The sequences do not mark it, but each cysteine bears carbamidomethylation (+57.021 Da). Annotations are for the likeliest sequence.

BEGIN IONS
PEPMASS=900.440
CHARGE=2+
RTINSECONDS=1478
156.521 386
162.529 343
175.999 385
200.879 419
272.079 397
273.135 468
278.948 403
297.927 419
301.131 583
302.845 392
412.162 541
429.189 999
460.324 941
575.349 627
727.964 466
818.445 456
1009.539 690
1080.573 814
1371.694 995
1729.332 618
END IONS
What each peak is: 460.324 y4; 575.349 y5 +D; 1009.539 y9; 1080.573 y10 +A; 1371.694 y12 +YQ; 301.131 b2 +NW; 429.189 b3 +Q; 412.162 b3-NH3; 273.135 a2
First choice: NWQYQASFAEDGKKK [0.90]
Mods: none
Calculated mass: 1798.8638 Da
Matched intensity: 59%
Protein match: YD repeat protein (Fjoh_0606, A5FMC0)
Residues: 353-367
Order taken from the database: N1-W2, Y4-Q5, S7-E10, G12-K15

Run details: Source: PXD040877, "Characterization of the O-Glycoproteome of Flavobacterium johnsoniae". The sample is from Flavobacterium johnsoniae UW101. Experimental condition: strain: UW101; extract: SDS-PAGE gel bands, trypsin digest. Peptides were produced with trypsin as the protease. The mass spectrometer used for acquisition was Orbitrap Fusion Lumos.